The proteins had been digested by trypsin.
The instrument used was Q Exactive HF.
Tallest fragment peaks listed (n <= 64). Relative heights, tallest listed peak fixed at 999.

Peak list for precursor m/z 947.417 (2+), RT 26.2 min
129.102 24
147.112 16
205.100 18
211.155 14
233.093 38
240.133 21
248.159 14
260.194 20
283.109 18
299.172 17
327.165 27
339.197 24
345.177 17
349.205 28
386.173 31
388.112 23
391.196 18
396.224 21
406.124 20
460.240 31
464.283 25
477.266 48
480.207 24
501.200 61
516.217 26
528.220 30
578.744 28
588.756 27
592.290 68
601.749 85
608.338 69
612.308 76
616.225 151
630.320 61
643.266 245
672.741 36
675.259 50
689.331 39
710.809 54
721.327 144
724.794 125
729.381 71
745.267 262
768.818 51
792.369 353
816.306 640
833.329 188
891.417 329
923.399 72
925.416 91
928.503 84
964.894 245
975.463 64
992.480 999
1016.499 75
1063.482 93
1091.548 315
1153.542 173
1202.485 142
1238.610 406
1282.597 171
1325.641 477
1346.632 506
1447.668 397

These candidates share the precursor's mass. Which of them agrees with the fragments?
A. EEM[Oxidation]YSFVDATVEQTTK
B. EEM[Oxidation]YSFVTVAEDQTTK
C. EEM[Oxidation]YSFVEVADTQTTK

The answer is EEM[Oxidation]YSFVTVAEDQTTK, option B. Matched b and y ion counts: 9 for A, 12 for B and 9 for C.

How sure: 0.99
Assigned peaks:
129.102 → y1-H2O
147.112 → y1
248.159 → y2
349.205 → y3
388.112 → b3-H2O
406.124 → b3
460.240 → y4-NH3
477.266 → y4
592.290 → y5
721.327 → y6
792.369 → y7
891.417 → y8
975.463 → y9-NH3
992.480 → y9
1091.548 → y10
1238.610 → y11
1325.641 → y12